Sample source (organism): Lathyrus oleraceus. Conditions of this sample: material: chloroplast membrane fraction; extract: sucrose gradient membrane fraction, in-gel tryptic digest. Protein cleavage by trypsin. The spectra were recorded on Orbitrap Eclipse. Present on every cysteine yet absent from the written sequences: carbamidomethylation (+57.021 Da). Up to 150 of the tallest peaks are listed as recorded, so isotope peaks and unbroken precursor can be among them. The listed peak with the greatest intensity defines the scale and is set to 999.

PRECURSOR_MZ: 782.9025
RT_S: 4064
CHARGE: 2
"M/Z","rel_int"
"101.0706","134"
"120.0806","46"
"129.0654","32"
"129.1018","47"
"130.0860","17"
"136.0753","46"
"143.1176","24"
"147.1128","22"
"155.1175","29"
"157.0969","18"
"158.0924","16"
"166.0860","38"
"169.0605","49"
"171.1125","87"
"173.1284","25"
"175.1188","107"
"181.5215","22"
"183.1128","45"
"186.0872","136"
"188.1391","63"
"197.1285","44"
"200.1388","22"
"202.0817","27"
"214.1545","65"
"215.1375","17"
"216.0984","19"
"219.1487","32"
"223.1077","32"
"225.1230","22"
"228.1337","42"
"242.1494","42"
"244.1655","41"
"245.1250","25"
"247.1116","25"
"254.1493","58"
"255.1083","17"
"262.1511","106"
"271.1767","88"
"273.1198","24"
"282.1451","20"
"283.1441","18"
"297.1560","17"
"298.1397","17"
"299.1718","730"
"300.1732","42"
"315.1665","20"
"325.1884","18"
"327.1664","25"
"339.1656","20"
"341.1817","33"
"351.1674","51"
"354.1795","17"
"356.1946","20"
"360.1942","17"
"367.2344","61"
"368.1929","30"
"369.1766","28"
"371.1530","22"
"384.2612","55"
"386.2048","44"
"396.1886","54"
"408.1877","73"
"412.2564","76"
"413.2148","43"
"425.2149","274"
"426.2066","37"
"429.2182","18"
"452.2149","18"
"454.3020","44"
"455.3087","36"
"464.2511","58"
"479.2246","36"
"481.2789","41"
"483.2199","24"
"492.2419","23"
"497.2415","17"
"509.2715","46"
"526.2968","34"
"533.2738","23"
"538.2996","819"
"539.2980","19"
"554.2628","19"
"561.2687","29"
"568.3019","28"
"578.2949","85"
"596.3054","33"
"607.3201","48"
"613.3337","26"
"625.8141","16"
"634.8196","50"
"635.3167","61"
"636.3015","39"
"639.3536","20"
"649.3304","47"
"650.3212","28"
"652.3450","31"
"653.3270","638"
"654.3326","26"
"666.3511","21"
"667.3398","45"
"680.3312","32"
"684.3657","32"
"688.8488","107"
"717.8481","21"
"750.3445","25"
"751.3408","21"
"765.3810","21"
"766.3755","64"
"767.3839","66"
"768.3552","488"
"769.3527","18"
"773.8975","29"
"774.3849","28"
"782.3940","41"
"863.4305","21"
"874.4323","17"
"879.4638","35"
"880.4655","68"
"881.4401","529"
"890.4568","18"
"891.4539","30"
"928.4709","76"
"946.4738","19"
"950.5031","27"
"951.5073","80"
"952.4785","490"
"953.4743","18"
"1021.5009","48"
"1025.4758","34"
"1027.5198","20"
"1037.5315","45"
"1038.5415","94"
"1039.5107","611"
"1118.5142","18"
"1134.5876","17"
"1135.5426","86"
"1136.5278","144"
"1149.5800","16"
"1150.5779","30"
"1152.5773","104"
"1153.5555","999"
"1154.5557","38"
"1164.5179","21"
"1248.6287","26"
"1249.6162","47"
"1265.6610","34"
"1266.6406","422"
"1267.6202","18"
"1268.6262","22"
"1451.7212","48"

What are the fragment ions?
175.12 y1, 262.15 y2, 425.21 y3, 538.30 y4, 653.33 y5, 768.36 y6, 881.44 y7, 952.48 y8, 1039.51 y9, 1153.56 y10, 1266.64 y11, 1451.72 y13, 171.11 b2, 299.17 b3, 412.26 b4, 526.30 b5, 613.33 b6, 684.37 b7, 1027.52 b10, 158.09 y1-NH3, 245.13 y2-NH3, 408.19 y3-NH3, 635.32 y5-H2O, 636.30 y5-NH3, 750.34 y6-H2O, 863.43 y7-H2O, 1021.50 y9-H2O, 1135.54 y10-H2O, 1136.53 y10-NH3, 1248.63 y11-H2O, 1249.62 y11-NH3, 688.85 y12-H2O++, 717.85 y13-NH3++, 282.15 b3-NH3, 509.27 b5-NH3, 596.31 b6-NH3, 666.35 b7-H2O, 667.34 b7-NH3, 143.12 a2, 271.18 a3, 384.26 a4, 773.90 precursor-H2O++, 774.38 precursor-NH3++, 186.09 int GQ, 200.14 int LN-CO, 202.08 int NS, 214.15 int QL-CO, 228.13 int LN, 242.15 int QL, 255.11 int NSA-H2O, 273.12 int NSA, 297.16 int LNS-H2O, 315.17 int LNS, 356.19 int QLN, 386.20 int LNSA, 413.21 int GQLN, 101.07 imm Q, 136.08 imm Y, 300.17 b3 isotope, 539.30 y4 isotope, 654.33 y5 isotope, 769.35 y6 isotope, 953.47 y8 isotope, 1154.56 y10 isotope

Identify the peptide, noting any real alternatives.
IGQLNSAIDN[+0.9840]IYSR, 0.99